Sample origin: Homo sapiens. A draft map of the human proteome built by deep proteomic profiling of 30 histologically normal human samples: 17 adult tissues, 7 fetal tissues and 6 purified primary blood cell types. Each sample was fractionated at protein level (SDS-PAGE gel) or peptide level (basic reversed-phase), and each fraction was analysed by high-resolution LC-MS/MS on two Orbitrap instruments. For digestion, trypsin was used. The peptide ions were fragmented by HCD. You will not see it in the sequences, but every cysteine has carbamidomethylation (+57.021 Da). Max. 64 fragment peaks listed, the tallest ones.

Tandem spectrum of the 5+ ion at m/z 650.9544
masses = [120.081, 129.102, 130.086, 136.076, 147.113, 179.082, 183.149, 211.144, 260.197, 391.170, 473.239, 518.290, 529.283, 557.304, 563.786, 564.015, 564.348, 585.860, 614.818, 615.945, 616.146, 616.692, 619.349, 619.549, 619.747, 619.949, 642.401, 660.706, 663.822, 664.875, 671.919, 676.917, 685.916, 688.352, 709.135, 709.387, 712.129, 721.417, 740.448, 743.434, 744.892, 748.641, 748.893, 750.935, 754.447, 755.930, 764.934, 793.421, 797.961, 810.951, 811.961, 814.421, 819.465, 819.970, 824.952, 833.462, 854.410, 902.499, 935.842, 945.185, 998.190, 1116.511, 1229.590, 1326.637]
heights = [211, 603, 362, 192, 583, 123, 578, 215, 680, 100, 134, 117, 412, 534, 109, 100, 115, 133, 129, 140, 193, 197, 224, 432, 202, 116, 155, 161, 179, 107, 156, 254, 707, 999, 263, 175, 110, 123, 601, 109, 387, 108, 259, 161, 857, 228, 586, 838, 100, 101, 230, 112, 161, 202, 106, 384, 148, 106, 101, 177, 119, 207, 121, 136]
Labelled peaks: 120.08 is F immonium, 129.10 is y1-H2O, 130.09 is y1-NH3, 147.11 is y1, 260.20 is y2, 473.24 is internal PIFD, 518.29 is b9++, 529.28 is y14+++, 557.30 is y10++, 614.82 is y11++, 619.35 is y28^5, 619.55 is y28^5 13C, 619.75 is y28^5 13C2, 619.95 is y28^5 13C3, 664.88 is b12++, 688.35 is y12++, 721.42 is b13++, 744.89 is y13++, 755.93 is b14-H2O++, 764.93 is b14++, 793.42 is y14++, 824.95 is b15-NH3++, 833.46 is b15++
Likeliest peptide: [Carbamyl]-DPSGRPLRLPPVLSHPIFDNRAPNTAELK (90%)
Elemental formula: C144H232N44O42
Monoisotopic mass: 3249.7371 Da
Mass error: -0.4 ppm
Intensity explained: 50%
From protein: Transcription factor p65 (RELA, Q04206)
Residues: 167-195
Organism: Homo sapiens
Measured neutral mass: 3249.736 Da
Order not fixed by the main ion series: P2-L9, P10-V12, N20-E27